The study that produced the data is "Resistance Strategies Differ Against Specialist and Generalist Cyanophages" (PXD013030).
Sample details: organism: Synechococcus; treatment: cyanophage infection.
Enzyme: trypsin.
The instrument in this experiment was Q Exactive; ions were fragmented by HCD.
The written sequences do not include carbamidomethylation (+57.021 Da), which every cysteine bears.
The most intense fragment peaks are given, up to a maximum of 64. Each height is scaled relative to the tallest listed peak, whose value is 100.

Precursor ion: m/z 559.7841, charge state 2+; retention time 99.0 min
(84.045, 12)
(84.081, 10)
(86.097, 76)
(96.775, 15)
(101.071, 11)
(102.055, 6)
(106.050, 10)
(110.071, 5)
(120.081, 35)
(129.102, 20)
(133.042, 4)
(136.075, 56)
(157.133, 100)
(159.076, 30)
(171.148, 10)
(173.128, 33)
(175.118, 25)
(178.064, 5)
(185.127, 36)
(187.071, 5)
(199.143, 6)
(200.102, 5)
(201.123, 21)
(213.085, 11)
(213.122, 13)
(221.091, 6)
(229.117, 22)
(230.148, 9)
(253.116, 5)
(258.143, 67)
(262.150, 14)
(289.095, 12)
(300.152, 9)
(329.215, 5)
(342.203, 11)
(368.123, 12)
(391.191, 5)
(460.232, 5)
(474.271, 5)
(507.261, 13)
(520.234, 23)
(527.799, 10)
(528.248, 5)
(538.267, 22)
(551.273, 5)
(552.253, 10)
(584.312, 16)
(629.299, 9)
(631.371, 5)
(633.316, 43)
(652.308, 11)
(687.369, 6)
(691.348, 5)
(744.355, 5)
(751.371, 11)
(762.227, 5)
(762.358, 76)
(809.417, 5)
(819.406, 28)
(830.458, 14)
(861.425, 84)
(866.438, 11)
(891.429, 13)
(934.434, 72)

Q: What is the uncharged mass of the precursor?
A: 1117.554 Da, obtained as 2 × (m/z − 1.00728).

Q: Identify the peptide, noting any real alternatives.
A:
1. TGVVELEESR (99%)

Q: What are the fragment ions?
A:
imm E-H2O: 84.05
imm L/I: 86.10
imm E: 102.06
b2: 159.08
y1: 175.12
a3: 230.15
b3: 258.14
y2: 262.15
internal-VEL: 342.20
y3: 391.19
y4: 520.23
prec-NH3^2: 551.27
y5: 633.32
y6-H2O: 744.36
y6: 762.36
y7: 861.43

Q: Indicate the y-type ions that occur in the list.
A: y1, y2, y3, y4, y5, y6 and y7.